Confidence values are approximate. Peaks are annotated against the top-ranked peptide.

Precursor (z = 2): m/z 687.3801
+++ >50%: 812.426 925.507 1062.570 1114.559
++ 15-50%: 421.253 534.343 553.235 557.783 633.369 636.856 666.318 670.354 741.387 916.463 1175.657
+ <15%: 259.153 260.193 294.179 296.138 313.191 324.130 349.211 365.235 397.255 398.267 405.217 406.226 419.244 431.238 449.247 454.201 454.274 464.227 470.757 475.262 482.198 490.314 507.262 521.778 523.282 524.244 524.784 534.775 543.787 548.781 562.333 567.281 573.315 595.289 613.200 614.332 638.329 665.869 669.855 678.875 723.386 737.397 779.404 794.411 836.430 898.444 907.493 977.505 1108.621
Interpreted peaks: 260.193: y2 +LK; 397.255: y3 +H; 454.274: y4 +G; 670.354: y6 +SE; 741.387: y7 +A; 812.426: y8 +A; 925.507: y9 +I; 1062.570: y10 +H; 1175.657: y11 +L; 636.856: y12^2 +P; 449.247: b4; 562.333: b5 +I; 633.369: b6 +A; 977.505: b10; 1114.559: b11 +H; 557.783: b11^2; 614.332: b12^2 +L; 723.386: y7-H2O; 794.411: y8-H2O; 907.493: y9-H2O; 523.282: y10-NH3^2; 294.179: b3-H2O; 431.238: b4-H2O; 548.781: b11-H2O^2; 421.253: a4; 534.343: a5; 678.875: precursor-NH3^2; 324.130: EGH internal
Rank 1: TPLHIAASEGHLK
P(correct): 99%
Runners-up: none close
Modified residues: none
Molecular formula: C61H100N18O18
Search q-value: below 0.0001
Measured neutral mass: 1372.746 Da
Order not shown by the fragments: S8-E9

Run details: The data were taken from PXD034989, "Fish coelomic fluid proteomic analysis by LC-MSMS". Enzyme: trypsin. Measured on timsTOF Pro.